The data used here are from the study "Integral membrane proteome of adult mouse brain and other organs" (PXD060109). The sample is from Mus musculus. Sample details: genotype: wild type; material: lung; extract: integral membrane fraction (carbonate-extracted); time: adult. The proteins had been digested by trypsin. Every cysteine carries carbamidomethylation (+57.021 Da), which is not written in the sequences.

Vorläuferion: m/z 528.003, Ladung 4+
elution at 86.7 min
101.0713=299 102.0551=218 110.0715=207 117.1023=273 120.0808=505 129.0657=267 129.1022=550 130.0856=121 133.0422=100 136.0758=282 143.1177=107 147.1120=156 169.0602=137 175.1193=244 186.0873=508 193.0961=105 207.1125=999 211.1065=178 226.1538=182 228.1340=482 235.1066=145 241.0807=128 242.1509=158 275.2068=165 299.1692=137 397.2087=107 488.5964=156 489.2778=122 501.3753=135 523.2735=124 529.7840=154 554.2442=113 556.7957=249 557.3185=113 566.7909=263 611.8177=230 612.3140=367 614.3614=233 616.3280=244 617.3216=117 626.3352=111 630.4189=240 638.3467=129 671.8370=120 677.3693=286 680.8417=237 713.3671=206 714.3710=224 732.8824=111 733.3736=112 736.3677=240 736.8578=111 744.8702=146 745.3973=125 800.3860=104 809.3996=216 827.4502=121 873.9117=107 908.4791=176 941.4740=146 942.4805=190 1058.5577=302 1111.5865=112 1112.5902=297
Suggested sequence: SFGAEEQEVSHYKEALER - near certain, 99%
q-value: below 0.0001; Source protein: Antigen peptide transporter 2 (Tap2, P36371); Order not shown by the fragments: S1-F2, G3-A4, Y12-K13, E14-E17
Annotated peaks: 207.1125 -> a2, 120.0808 -> Imm-F, 101.0713 -> Imm-Q, 136.0758 -> Imm-Y, 566.7909 -> y9^2, 616.3280 -> y10^2, 175.1193 -> y1, 736.3677 -> y12-NH3^2, 680.8417 -> y11^2, 102.0551 -> Imm-E, 809.3996 -> y13^2, 110.0715 -> Imm-H, 908.4791 -> y7, 744.8702 -> y12^2, 235.1066 -> b2, 523.2735 -> y8^2, 671.8370 -> y11-H2O^2, 617.3216 -> y5, 873.9117 -> y14^2, 800.3860 -> y13-H2O^2